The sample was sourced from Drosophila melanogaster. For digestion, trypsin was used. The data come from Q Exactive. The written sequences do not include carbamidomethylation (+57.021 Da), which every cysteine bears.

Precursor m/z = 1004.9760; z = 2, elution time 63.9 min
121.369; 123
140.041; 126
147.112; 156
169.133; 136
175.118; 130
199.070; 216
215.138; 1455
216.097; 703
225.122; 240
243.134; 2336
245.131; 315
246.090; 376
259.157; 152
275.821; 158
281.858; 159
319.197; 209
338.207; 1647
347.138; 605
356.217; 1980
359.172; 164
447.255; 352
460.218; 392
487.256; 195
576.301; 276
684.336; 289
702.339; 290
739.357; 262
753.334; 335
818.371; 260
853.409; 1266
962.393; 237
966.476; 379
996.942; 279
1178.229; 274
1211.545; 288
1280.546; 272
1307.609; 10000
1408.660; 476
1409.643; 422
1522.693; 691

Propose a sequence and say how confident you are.
EILMNTPDEINYEQTAK
Probability: 99%

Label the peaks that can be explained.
{"y1": 147.112, "y3": 319.197, "y4": 447.255, "y5": 576.301, "y6": 739.357, "y7": 853.409, "y8": 966.476, "y11": 1307.609, "y12": 1408.660, "y13": 1522.693, "b2": 243.134, "b3": 356.217, "b4": 487.256, "b6": 702.339, "y13-NH3^2": 753.334, "y14-H2O^2": 818.371, "b2-H2O": 225.122, "b3-H2O": 338.207, "b6-H2O": 684.336, "a2": 215.138, "internal NT": 216.097, "internal LM": 245.131, "internal MN": 246.090, "internal MNT": 347.138, "internal LMN": 359.172, "internal LMNT": 460.218}

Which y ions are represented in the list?
y1, y3, y4, y5, y6, y7, y8, y11, y12 and y13.

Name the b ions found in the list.
b2, b3, b4 and b6.